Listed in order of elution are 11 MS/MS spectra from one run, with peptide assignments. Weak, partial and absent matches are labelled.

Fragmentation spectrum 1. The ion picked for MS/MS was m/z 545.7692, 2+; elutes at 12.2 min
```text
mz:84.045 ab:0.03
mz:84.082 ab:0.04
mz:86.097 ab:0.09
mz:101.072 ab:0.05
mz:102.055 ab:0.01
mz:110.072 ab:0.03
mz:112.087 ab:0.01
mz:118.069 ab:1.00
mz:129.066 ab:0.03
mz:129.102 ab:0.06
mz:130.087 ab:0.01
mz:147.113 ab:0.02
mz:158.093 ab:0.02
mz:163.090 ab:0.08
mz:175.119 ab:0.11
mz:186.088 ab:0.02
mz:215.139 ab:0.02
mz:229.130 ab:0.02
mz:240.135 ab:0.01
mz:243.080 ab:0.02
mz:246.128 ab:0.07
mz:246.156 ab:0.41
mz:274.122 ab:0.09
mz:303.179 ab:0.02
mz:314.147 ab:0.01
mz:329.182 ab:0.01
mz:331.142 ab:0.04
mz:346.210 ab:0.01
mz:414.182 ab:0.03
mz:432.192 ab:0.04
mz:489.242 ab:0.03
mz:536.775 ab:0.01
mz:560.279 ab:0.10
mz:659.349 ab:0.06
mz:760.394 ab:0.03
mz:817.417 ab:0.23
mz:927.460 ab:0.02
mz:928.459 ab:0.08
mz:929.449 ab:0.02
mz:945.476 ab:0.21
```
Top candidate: GLAMAGTGADAR
Estimated confidence: tentative
Alternative assignments: GSEGMGGLVQR [doubtful]
Explained peaks (best match):
86.097	Imm-L/I
112.087	Imm-R-17
158.093	y1-17
175.119	y1
229.130	y2-17
246.156	y2
274.122	internal-AMA
331.142	internal-AMAG
489.242	y5
536.775	parent-18^2+

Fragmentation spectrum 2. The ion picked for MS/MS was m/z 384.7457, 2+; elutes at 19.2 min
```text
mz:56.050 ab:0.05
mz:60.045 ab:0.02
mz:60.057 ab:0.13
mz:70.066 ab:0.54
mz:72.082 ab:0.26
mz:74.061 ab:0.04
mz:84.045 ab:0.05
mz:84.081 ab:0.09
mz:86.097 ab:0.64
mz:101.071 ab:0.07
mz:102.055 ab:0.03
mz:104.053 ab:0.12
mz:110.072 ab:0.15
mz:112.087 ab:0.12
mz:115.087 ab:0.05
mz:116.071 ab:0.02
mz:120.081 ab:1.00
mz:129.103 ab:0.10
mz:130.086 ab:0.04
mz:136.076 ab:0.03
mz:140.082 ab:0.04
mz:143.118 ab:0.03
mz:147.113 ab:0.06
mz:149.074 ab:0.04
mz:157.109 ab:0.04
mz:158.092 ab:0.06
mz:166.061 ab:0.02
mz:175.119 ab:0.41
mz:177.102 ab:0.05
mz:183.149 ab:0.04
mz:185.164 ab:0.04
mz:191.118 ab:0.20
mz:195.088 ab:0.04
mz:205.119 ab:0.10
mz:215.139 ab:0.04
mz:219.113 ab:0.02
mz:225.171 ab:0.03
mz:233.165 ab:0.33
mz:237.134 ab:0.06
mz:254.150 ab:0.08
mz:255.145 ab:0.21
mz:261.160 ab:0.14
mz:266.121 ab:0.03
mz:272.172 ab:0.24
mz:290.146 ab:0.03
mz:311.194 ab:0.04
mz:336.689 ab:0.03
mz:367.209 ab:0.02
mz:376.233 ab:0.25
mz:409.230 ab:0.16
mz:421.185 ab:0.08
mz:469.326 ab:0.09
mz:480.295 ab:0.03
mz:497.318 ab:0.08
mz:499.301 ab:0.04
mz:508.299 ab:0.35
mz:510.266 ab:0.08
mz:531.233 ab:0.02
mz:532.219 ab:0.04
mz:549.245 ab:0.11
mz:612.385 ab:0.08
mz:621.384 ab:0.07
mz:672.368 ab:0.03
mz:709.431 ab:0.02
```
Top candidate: RLPGVAR
Estimated confidence: doubtful
Explained peaks:
70.066	Imm-P
72.082	Imm-V
86.097	Imm-L/I
112.087	Imm-R-17
157.109	y1-18
158.092	y1-17
175.119	y1
254.150	internal-PGV
376.233	parent-17^2+
499.301	y5
612.385	y6

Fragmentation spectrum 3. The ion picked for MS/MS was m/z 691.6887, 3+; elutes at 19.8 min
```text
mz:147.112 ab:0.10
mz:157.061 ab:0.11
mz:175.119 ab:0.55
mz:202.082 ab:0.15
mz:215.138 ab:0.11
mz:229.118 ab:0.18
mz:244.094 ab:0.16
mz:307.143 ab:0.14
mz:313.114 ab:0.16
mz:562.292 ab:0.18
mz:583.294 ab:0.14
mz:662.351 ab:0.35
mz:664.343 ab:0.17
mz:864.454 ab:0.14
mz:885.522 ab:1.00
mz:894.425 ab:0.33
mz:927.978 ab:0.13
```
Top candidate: SNQNTC(+57.02)LNQKPIISKGDR
Estimated confidence: tentative
Explained peaks:
175.119	y1
202.082	b2
313.114	b3-17
562.292	y5
885.522	y8
927.978	y16-17^2+

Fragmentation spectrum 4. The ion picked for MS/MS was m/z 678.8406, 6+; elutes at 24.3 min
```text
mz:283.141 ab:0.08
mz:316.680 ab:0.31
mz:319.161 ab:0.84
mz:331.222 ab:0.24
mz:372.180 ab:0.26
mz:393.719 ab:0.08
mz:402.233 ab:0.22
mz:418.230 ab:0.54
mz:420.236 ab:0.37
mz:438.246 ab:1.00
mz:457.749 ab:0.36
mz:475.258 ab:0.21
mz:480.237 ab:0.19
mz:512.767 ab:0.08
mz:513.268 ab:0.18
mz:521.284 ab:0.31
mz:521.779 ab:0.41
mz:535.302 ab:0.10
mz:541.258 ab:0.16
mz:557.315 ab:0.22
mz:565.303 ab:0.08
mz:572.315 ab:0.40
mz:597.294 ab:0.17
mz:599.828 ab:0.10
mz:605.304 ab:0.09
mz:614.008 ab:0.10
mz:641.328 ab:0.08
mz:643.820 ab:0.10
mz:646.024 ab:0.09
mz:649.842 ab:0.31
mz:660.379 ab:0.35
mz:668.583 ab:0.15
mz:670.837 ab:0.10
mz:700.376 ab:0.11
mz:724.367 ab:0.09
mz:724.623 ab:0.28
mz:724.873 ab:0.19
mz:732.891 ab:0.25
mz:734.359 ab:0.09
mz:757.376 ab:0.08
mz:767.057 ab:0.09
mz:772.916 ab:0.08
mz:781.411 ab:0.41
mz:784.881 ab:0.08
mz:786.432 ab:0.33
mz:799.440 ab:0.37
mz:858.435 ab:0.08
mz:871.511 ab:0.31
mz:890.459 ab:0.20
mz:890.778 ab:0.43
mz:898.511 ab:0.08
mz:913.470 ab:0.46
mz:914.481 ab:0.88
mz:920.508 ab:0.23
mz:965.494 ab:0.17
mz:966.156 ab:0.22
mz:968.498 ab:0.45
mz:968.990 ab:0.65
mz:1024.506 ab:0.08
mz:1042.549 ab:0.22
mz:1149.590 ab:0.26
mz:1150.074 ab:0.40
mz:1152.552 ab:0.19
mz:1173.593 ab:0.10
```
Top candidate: not identified

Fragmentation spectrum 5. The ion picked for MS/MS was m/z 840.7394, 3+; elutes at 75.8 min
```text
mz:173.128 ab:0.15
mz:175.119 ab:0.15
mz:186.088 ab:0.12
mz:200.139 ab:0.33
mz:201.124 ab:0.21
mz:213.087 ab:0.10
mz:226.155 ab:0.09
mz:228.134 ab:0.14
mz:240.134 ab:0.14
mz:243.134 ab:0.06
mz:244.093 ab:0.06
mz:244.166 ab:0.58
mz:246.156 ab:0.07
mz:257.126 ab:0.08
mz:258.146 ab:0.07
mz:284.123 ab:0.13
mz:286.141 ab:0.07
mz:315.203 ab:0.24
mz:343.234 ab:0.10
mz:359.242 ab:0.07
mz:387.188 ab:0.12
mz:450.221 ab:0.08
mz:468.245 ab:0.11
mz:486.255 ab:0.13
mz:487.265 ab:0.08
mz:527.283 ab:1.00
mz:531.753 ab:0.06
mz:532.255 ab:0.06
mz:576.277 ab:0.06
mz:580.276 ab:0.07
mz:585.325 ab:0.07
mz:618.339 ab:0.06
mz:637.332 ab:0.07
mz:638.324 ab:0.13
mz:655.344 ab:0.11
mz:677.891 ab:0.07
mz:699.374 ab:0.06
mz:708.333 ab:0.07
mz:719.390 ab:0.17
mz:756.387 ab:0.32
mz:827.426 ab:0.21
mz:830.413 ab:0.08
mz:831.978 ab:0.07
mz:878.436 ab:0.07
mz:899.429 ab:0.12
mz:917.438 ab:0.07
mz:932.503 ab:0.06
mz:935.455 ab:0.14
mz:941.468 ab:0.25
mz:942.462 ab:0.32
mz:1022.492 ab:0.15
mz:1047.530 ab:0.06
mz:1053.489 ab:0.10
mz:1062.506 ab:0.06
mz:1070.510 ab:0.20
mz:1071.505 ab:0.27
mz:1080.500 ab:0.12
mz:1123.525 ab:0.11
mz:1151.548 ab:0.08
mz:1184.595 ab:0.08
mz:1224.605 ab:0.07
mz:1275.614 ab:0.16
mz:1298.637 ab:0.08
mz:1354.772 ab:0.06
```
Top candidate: unidentified
Some peaks fit a peptide that may have been co-isolated: VTGLDVNMSYAANLENATQPDAPK [z=3] - b2 201.124, y2 244.166, b3 258.146, y3 315.203, b5 486.255, y5 527.283, b6 585.325, y6 655.344, y7 756.387, y8 827.426, b8 830.413, b9 917.438, y9 941.468, y10 1070.510, b10 1080.500

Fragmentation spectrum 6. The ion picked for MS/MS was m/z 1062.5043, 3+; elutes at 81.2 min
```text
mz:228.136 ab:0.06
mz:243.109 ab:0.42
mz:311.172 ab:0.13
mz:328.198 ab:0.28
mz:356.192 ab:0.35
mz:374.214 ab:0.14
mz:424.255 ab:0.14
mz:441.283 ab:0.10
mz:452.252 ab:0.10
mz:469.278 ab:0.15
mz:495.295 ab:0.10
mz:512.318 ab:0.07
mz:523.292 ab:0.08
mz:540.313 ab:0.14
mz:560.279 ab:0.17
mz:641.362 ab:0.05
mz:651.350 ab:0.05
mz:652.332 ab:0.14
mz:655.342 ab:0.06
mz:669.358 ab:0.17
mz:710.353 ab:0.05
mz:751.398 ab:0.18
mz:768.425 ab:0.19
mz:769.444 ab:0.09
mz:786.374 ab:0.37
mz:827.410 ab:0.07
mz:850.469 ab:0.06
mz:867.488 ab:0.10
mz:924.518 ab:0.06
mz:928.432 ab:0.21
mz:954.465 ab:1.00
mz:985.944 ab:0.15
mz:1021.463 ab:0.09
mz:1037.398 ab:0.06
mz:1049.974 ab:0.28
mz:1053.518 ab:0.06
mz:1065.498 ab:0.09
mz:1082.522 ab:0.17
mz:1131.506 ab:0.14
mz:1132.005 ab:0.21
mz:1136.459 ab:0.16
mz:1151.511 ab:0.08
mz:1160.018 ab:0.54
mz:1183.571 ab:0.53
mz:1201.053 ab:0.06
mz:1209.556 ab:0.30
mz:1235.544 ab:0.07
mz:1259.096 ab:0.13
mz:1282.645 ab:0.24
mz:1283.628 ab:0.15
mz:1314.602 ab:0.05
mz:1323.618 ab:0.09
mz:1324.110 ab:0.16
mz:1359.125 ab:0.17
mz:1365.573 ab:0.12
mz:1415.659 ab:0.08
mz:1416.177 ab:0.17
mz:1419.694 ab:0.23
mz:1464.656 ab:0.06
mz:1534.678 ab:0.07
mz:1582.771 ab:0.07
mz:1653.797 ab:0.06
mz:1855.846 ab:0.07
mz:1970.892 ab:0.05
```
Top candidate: unknown

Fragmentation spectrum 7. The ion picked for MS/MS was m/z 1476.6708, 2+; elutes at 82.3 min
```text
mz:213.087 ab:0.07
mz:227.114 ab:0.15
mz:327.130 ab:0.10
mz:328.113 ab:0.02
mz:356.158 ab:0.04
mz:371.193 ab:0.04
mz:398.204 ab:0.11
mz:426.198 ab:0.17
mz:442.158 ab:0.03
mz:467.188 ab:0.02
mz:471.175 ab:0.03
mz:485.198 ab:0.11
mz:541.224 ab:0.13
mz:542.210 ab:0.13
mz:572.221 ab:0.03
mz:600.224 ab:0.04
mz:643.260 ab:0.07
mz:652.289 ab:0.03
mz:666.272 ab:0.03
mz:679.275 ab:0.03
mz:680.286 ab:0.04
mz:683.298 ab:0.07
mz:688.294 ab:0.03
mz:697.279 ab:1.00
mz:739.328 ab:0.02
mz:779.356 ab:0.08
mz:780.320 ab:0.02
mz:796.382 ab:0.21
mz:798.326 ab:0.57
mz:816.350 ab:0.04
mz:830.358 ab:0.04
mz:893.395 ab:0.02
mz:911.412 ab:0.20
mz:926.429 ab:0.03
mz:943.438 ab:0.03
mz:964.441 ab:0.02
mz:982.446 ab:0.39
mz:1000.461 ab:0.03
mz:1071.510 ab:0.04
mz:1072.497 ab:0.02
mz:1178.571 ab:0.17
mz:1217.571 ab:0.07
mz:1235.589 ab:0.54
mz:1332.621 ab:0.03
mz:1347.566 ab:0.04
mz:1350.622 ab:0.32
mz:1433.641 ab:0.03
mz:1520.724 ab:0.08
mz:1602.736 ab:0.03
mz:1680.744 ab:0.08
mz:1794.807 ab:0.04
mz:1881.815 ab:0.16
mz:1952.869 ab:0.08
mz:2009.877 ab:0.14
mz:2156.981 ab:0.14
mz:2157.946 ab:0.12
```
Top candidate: no reliable match

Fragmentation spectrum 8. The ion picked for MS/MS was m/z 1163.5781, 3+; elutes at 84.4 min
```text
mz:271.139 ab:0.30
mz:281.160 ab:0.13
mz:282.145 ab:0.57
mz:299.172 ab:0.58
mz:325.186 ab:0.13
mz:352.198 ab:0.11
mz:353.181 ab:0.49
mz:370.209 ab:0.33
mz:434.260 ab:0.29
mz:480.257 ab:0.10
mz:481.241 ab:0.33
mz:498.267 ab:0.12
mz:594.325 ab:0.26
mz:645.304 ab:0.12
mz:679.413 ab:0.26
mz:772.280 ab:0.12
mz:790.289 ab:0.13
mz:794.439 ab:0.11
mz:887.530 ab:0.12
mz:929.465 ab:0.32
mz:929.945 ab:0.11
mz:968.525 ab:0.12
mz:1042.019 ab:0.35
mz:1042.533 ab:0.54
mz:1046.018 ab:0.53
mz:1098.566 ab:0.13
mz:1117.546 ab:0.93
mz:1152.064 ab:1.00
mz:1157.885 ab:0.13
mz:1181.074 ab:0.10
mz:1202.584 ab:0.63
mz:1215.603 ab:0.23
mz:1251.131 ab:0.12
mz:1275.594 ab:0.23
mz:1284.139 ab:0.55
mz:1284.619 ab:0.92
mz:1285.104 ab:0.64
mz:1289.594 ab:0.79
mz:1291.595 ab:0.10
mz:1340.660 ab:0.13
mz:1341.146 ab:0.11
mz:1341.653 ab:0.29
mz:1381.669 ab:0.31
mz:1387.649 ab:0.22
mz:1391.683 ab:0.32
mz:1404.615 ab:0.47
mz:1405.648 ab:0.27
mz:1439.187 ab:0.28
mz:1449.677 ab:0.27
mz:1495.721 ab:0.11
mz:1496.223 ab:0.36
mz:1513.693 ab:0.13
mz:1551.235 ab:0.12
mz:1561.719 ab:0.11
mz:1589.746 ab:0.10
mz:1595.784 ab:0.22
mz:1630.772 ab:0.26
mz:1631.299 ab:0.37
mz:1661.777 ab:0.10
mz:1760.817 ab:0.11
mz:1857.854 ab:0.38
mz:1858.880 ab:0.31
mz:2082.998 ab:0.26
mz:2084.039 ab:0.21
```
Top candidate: unidentified

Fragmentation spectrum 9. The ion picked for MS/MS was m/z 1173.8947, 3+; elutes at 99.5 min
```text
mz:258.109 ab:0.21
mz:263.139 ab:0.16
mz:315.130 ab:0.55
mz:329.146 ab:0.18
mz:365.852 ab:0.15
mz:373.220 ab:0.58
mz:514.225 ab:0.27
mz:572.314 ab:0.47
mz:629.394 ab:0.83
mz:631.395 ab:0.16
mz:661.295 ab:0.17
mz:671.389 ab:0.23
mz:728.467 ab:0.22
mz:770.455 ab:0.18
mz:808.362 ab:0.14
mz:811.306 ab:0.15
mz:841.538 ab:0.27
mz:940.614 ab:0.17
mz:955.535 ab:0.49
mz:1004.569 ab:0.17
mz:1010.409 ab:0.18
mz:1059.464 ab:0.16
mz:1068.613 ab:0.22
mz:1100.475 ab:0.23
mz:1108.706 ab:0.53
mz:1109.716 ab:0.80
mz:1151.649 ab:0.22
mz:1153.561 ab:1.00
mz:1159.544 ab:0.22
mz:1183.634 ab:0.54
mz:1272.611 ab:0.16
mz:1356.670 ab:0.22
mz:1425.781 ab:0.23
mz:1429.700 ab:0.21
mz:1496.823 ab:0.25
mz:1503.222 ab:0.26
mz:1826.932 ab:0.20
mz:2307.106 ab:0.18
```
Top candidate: no reliable match
Some peaks fit a peptide that may have been co-isolated: NAEQAFFEYIPMDHGASDAGAIDINAVVAQPTR [z=3] - b3 315.130, y3 373.220, b5 514.225, y5 572.314, b6 661.295, y7 770.455, b7 808.362, y9 955.535, y10 1068.613, b9 1100.475

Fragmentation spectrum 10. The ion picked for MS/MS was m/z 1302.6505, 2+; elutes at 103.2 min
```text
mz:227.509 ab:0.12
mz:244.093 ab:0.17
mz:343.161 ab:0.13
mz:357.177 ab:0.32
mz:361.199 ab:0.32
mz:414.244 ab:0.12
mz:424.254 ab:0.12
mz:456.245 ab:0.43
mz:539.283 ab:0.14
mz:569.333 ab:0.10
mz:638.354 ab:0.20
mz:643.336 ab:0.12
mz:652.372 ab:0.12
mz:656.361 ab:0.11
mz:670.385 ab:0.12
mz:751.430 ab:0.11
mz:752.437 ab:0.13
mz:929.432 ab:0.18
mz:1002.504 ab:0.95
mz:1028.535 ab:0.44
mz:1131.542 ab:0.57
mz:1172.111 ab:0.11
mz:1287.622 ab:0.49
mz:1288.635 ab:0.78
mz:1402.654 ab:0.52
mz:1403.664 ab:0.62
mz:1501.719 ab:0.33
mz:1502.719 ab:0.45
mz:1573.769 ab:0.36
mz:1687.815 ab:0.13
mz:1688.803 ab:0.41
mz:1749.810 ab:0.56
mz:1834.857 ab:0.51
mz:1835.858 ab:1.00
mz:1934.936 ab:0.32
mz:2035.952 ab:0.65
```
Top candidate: unassigned

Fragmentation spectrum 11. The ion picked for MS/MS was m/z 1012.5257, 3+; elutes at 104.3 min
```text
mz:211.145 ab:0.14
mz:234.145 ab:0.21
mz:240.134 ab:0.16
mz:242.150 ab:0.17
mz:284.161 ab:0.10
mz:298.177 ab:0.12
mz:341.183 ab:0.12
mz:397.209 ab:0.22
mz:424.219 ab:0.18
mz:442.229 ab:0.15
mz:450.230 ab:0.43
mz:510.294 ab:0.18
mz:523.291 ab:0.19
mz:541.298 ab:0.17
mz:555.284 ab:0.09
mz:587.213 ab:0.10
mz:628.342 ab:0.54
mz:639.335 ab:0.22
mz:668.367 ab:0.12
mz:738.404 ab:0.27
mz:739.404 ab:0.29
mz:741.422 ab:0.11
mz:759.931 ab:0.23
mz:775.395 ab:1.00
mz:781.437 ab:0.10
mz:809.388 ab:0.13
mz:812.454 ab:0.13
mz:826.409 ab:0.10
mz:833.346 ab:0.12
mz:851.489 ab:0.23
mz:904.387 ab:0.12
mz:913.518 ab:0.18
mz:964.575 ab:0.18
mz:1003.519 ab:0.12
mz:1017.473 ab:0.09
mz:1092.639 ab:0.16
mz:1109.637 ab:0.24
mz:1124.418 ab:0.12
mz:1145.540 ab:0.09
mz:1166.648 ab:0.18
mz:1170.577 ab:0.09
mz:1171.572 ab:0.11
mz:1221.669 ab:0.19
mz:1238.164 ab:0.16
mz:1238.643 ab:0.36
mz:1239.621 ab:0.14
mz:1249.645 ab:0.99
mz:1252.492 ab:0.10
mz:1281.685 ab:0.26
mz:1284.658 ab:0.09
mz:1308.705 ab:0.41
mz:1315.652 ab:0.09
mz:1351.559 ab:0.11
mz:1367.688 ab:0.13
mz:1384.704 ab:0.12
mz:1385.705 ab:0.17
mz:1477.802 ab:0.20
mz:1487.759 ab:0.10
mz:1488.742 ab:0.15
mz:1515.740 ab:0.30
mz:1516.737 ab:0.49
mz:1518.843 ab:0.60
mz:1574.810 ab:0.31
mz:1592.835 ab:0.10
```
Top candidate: not identified

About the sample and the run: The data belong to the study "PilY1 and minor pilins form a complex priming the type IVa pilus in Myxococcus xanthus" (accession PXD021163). The sample derives from Myxococcus xanthus DK 1622. Conditions of this sample: strain: DK1622 derivative. Peptides were generated by digestion with trypsin. Spectra from Q Exactive.